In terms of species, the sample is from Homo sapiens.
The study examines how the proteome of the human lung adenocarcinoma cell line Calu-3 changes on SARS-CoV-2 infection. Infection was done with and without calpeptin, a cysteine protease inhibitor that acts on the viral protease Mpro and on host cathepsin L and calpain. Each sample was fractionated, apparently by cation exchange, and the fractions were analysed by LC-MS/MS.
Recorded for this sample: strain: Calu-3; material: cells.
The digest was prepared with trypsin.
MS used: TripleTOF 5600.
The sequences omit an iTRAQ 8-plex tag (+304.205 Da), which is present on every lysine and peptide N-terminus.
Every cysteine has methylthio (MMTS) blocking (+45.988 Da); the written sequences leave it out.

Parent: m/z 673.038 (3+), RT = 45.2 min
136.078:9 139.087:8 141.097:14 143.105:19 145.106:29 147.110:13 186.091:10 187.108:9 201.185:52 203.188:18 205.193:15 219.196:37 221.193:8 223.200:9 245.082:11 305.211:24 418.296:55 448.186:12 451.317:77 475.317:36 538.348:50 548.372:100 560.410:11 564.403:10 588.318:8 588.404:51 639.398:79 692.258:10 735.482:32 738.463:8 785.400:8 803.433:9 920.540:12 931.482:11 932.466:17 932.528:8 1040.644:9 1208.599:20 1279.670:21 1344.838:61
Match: IGIFGQDEDVTSK
Probability: 99%
PTMs: only the fixed ones | Intensity explained: 49% | Protein match: Sarcoplasmic/endoplasmic reticulum calcium ATPase 2 (ATP2A2, P16615) | Location: 638-650 | Protein's organism: Homo sapiens | Observed mass: 2016.092 Da
Peaks accounted for:
451.317 y1
538.348 y2
639.398 y3
738.463 y4
418.296 b1
475.317 b2
588.404 b3
735.482 b4
920.540 b6
1279.670 b9
1208.599 y8-NH3
560.410 a3
448.186 int(FGQD)
305.211 intact tag